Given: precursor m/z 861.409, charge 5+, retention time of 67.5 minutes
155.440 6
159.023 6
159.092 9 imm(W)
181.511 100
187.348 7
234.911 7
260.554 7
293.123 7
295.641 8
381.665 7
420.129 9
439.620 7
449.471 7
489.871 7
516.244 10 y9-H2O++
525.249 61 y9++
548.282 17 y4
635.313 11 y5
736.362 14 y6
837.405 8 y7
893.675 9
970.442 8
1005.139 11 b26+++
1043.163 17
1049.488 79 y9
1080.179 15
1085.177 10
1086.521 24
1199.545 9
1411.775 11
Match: AGSWVVLQNC[Carbamidomethyl]HLAPSWM[Oxidation]TALDKIC[Carbamidomethyl]EELQPDTTSPEFR (0.60)
Neutral mass: 4302.009 Da

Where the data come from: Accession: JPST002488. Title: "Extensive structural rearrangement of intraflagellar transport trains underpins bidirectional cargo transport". This sample is of Chlamydomonas reinhardtii origin. Conditions of this sample: strain: CC-4422 (dhc1b-3, mt+); genotype: dhc1b-3 temperature-sensitive dynein-2 heavy chain mutant; material: cilia; treatment: 34 °C for 10 hours, in situ DSSO cross-linking; medium: Tris-acetate-phosphate (TAP); extract: DSSO cross-linked peptides, size exclusion chromatography fraction; fraction: SEC A4. Proteins were cut into peptides with trypsin. Tandem mass spectra were obtained on Orbitrap Eclipse.